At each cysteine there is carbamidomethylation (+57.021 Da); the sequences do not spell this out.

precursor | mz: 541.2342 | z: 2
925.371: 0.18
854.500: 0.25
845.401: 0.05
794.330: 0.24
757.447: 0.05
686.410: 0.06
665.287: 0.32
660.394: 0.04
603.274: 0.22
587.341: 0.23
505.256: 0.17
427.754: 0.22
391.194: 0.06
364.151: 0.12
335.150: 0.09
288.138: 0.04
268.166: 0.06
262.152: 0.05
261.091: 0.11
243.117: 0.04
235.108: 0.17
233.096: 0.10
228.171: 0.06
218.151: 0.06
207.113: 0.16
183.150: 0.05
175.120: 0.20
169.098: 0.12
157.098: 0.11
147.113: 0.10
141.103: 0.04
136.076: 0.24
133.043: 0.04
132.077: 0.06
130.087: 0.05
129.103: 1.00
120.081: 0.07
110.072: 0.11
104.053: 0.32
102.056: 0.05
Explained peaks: y(1) +R at 175.120, y(2) +C at 335.150, y(4) +GI at 505.256, y(5) +C at 665.287, y(6) +E at 794.330, y(7) +M at 925.371, b(2) +GV at 157.098, b(3) +M at 288.138, a(2) at 129.103, int(ME-28) at 233.096, int(ME) at 261.091, imm E at 102.056, imm M at 104.053, imm C(cam) at 133.043
Leading candidate: GVMECGICR
Posterior probability: 99%
Formula: C41H72N14O14S3
Calculated monoisotopic mass: 1080.4515 Da
Matched intensity: 52%
Cleavages seen: 6 of 8
Protein: Integrin beta-2 (Itgb2, P11835)
Protein positions: 464-472
Species: Mus musculus
Precursor neutral mass: 1080.454 Da
Residues the ladder does not order: G1-V2, G6-I7
Another precursor seems to contribute: KVPAVPETLK, 2+, precursor 541.34. Ions: y(1) at 147.113, b(2) at 228.171, y(5) at 587.341, y(6) at 686.410, y(7) at 757.447, y(8) at 854.500

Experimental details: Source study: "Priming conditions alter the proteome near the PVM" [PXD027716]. Species of origin: Mus musculus. Sample details: strain: T. gondii ME49 expressing GFP and luciferase; material: bone marrow-derived dendritic cells; treatment: Toxoplasma gondii infection; time: 2 h post-infection. enzyme=trypsin. The spectra come from Q Exactive HF, and fragmentation was by HCD.